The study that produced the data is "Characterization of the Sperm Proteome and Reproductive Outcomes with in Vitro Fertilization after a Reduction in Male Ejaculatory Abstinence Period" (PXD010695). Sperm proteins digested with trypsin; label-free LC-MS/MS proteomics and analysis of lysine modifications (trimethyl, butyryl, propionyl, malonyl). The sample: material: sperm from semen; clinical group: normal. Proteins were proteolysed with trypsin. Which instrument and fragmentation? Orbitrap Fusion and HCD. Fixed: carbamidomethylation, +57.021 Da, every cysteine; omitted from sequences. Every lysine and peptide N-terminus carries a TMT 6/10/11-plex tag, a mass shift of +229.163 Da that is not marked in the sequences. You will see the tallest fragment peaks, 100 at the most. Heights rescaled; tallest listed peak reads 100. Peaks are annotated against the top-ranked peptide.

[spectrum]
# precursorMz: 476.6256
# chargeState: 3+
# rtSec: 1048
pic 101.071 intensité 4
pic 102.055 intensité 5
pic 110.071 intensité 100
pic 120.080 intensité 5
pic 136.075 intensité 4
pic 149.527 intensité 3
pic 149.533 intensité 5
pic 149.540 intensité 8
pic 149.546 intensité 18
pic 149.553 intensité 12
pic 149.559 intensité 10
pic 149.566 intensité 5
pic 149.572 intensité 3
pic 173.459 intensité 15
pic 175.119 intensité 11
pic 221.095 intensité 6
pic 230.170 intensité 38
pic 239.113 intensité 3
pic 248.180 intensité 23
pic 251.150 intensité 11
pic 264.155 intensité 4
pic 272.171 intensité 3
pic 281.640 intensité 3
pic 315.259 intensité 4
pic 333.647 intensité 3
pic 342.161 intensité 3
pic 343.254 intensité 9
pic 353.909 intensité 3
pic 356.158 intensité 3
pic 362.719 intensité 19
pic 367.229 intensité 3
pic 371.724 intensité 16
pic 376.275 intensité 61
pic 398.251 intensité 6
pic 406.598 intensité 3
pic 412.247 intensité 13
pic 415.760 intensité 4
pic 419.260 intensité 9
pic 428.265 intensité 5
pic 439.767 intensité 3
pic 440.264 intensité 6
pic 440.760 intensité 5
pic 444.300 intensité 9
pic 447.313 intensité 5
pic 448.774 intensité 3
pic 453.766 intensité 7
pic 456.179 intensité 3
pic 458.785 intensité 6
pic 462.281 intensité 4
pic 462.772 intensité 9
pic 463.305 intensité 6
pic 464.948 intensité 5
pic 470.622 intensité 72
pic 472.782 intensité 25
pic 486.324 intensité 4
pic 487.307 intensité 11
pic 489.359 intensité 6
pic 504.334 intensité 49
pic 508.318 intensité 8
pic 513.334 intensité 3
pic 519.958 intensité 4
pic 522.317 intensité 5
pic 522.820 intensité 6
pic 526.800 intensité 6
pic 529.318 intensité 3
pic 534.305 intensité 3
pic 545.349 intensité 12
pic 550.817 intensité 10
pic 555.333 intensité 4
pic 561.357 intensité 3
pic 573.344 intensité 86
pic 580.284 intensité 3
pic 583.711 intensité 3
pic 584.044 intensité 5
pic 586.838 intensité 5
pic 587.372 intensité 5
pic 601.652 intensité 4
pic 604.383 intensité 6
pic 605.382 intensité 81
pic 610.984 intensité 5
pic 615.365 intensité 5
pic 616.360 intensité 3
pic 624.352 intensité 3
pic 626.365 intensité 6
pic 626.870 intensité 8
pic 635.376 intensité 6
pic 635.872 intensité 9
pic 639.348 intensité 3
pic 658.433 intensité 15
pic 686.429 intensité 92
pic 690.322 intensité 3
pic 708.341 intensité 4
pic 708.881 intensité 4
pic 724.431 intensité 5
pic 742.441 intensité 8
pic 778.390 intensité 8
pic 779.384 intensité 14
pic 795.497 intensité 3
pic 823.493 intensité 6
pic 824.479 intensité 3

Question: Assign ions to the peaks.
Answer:
m/z 376.275: y1 +K
m/z 504.334: y2 +Q
m/z 605.382: y3 +T
m/z 742.441: y4 +H
m/z 371.724: y4++
m/z 428.265: y5++ +L
m/z 343.254: b1 +L
m/z 444.300: b2 +T
m/z 573.344: b3 +E
m/z 686.429: b4 +L
m/z 823.493: b5 +H
m/z 412.247: b5++
m/z 462.772: b6++ +T
m/z 526.800: b7++ +Q
m/z 486.324: y2-H2O
m/z 487.307: y2-NH3
m/z 587.372: y3-H2O
m/z 724.431: y4-H2O
m/z 362.719: y4-H2O++
m/z 419.260: y5-H2O++
m/z 534.305: y7-H2O++
m/z 555.333: b3-H2O
m/z 453.766: b6-H2O++
m/z 315.259: a1
m/z 545.349: a3
m/z 658.433: a4
m/z 795.497: a5
m/z 470.622: prec-H2O+++
m/z 239.113: internal HT
m/z 251.150: internal LH
m/z 101.071: imm(Q)
m/z 102.055: imm(E)
m/z 110.071: imm(H)
m/z 230.170: whole tag

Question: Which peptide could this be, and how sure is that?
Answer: {"LTELHTQK": "99%"}

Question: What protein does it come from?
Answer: Serine/threonine-protein kinase MRCK alpha (CDC42BPA, Q5VT25), residues 586 to 593.

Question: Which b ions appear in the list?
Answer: b1, b2, b3, b4, b5, b6 and b7.

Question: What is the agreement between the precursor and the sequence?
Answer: Referenced to the computed m/z of 476.6256, the error is 0.0 ppm.